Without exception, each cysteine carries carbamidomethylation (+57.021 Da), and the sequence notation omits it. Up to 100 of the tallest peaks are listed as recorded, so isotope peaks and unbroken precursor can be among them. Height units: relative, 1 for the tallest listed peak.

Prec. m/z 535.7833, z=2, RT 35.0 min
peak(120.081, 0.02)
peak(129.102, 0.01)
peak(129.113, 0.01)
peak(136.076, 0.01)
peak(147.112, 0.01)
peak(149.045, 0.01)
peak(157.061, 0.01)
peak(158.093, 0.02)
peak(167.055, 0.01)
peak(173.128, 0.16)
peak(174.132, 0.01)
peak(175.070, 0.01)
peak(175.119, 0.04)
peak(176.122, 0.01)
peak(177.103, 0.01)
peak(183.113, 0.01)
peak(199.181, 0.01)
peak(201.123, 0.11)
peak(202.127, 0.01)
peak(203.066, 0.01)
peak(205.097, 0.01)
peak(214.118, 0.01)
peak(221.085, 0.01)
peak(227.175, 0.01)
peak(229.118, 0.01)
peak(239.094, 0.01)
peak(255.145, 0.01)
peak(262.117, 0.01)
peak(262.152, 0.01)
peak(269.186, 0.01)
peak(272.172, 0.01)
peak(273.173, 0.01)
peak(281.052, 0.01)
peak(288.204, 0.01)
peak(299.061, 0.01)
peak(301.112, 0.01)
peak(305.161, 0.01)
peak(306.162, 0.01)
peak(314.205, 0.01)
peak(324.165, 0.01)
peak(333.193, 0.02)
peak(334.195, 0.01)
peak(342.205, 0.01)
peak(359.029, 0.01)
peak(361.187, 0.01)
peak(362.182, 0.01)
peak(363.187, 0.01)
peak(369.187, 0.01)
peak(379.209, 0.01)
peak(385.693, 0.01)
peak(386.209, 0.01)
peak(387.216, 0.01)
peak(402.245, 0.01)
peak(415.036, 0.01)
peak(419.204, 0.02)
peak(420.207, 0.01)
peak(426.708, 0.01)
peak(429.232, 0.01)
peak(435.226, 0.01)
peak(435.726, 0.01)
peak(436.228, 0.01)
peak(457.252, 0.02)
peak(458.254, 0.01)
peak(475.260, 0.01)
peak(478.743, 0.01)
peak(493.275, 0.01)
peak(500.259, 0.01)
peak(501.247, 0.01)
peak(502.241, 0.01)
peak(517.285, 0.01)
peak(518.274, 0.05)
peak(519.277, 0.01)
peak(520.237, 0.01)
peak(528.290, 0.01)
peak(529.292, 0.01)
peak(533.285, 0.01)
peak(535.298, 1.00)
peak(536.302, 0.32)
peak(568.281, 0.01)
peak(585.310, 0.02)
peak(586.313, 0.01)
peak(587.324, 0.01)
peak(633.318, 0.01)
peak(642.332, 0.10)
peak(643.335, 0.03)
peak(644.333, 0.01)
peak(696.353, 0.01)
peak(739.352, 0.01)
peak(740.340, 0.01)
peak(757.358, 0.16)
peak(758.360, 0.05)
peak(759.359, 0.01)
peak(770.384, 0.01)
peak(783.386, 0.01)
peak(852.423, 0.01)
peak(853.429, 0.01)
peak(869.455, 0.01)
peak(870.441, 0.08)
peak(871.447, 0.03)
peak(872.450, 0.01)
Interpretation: SLLDGGAANPR
Certainty: 99%
Close rivals: nothing close
Calculated monoisotopic mass: 1069.5516 Da
Matched intensity: 37%
Protein match: Fucose binding lectin (B5AXH0)
Location: 107-117
Organism: Dicentrarchus labrax
Order taken from the database: S1-L2
What each peak is: 129.113 -> immonium R, 158.093 -> y1-NH3, 173.128 -> a2, 174.132 -> a2 isotope, 175.119 -> y1, 176.122 -> y1 isotope, 183.113 -> b2-H2O, 199.181 -> internal LL-CO, 201.123 -> b2, 202.127 -> b2 isotope, 227.175 -> internal LL, 229.118 -> internal LD, 255.145 -> y2-NH3, 272.172 -> y2, 273.173 -> y2 isotope, 301.112 -> internal DGGA, 314.205 -> b3, 369.187 -> y3-NH3, 386.209 -> y3, 387.216 -> y3 isotope, 429.232 -> b4, 435.726 -> y9 2+, 436.228 -> y9 2+ isotope, 457.252 -> y4, 458.254 -> y4 isotope, 528.290 -> y5, 529.292 -> y5 isotope, 568.281 -> y6-NH3, 585.310 -> y6, 586.313 -> y6 isotope, 642.332 -> y7, 643.335 -> y7 isotope, 644.333 -> y7 2nd isotope, 739.352 -> y8-H2O, 740.340 -> y8-NH3, 757.358 -> y8, 758.360 -> y8 isotope, 759.359 -> y8 2nd isotope, 852.423 -> y9-H2O, 853.429 -> y9-H2O isotope, 870.441 -> y9, 871.447 -> y9 isotope, 872.450 -> y9 2nd isotope

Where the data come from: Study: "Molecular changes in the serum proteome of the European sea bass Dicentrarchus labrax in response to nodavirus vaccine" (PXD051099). Origin (species): Dicentrarchus labrax. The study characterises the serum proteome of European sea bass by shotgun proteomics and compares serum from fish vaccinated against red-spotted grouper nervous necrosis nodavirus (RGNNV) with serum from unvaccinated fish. Conditions of this sample: material: blood serum. Protein digestion was performed with trypsin. Spectrometer: Orbitrap Exploris 480.